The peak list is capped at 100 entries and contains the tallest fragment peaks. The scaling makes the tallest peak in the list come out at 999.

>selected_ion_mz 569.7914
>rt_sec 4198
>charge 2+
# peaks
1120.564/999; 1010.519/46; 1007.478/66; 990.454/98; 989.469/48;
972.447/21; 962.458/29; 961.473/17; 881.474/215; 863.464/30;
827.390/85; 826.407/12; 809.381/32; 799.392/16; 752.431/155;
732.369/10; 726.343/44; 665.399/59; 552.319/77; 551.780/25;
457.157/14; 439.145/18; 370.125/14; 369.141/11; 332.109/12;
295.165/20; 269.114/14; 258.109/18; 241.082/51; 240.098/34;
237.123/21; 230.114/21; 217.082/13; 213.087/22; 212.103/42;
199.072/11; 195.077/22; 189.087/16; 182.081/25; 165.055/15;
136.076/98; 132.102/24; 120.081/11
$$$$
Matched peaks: 132.10 y1; 295.17 y2; 552.32 y4; 665.40 y5; 752.43 y6; 881.47 y7; 1010.52 y8; 258.11 b2; 1007.48 b8; 863.46 y7-H2O; 240.10 b2-H2O; 241.08 b2-NH3; 369.14 b3-H2O; 370.13 b3-NH3; 457.16 b4-NH3; 726.34 b6-NH3; 826.41 b7-H2O; 827.39 b7-NH3; 989.47 b8-H2O; 990.45 b8-NH3; 230.11 a2; 189.09 int ES-CO; 199.07 int ES-H2O; 217.08 int ES; 136.08 imm. Y
Possible peptides:
* QEESLRTYL (0.99)
Calculated monoisotopic mass: 1137.5666 Da
Precursor mass error: +1.4 ppm
Matched intensity: 49%
Order not shown by the fragments: R6-T7

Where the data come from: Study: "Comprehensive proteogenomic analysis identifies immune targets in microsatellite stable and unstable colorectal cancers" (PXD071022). Sample organism: Homo sapiens. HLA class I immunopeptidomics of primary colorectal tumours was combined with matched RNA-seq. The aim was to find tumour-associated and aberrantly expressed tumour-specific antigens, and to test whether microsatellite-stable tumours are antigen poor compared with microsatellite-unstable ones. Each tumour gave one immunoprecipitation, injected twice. Experimental condition: material: primary tumor tissue (colon); clinical group: colorectal adenocarcinoma; extract: HLA class I peptides (W6/32 immunoprecipitation). Was there a digestion step? No, the peptides were measured without protease treatment. Source instrument: Orbitrap Ascend.